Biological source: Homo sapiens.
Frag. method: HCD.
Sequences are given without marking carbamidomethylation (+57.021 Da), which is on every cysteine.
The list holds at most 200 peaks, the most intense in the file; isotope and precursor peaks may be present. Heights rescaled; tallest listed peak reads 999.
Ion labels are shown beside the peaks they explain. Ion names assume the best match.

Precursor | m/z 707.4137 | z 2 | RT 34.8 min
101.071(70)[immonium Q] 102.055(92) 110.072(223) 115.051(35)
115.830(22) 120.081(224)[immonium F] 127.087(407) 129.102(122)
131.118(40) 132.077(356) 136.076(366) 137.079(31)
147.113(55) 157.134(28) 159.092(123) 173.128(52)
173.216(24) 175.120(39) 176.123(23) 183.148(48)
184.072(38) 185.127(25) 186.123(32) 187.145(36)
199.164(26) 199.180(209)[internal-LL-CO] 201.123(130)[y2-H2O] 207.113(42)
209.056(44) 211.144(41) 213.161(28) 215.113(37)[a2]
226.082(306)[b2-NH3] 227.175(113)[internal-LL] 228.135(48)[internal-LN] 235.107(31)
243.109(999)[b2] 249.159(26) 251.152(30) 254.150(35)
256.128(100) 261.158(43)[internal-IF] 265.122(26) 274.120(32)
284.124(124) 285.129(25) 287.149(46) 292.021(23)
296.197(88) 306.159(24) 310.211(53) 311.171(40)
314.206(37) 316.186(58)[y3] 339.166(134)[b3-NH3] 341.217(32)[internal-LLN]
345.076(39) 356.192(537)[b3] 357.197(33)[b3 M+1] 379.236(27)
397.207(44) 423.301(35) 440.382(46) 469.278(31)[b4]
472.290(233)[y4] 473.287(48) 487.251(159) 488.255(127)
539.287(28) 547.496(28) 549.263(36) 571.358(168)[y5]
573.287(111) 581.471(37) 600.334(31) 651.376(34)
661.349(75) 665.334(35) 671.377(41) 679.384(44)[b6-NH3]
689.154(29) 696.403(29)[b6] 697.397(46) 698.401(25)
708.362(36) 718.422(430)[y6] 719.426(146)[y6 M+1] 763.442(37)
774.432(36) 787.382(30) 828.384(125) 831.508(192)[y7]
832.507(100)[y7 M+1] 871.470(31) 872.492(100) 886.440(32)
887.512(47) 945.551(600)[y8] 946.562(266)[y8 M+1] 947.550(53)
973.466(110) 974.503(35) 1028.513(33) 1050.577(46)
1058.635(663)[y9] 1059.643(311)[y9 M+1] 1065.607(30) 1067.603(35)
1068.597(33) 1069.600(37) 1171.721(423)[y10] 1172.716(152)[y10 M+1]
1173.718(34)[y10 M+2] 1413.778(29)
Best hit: NQLLNIFVRPSL (high, 99%)
Chemical formula: C65H108N18O17
Backbone bonds with an ion: 8 of 11
Species: Homo sapiens
Observed mass: 1412.813 Da
Order not shown by the fragments: N1-Q2, P10-L12